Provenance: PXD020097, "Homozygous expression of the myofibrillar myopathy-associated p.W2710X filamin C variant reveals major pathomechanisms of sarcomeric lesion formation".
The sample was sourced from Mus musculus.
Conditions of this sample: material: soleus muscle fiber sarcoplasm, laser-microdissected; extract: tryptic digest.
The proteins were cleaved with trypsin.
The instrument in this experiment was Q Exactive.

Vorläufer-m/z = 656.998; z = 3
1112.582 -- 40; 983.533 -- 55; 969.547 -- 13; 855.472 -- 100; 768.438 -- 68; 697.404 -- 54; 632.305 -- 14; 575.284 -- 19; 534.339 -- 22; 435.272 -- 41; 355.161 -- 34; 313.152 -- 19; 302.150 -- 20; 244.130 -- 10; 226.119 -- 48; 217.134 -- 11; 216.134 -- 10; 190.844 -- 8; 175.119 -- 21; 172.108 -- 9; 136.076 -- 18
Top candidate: (+57.02)-VSSPFGPQEQSAYVFIR, moderate, 75%
Measured neutral mass: 1967.972 Da
Fragment matches: 136.076 [Imm-Y] | 175.119 [y1] | 216.134 [a2] | 226.119 [b2-18] | 244.130 [b2] | 302.150 [int. PFG] | 313.152 [b3-18] | 355.161 [int. PQE] | 435.272 [y3] | 534.339 [y4] | 575.284 [b5] | 632.305 [b6] | 697.404 [y5] | 768.438 [y6] | 855.472 [y7] | 983.533 [y8] | 1112.582 [y9]